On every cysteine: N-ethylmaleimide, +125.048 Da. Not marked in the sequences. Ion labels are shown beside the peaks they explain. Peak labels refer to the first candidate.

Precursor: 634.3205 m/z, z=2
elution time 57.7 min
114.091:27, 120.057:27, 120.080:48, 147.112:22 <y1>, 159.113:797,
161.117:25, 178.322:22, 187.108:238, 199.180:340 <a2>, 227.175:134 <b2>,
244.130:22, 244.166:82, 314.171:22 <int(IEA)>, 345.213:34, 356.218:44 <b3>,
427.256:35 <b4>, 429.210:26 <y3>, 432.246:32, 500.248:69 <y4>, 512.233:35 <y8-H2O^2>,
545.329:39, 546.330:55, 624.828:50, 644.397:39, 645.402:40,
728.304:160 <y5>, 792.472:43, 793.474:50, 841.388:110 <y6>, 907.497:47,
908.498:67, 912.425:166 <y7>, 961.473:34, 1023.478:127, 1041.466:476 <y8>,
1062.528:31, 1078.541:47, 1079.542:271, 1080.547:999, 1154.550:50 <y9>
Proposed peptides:
1. LIEALCAEH(ox)K - 70%

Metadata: Species in the dataset: Yarrowia lipolytica and Rhodotorula toruloides. The protein sample was treated with trypsin for digestion. The fragments were produced by HCD.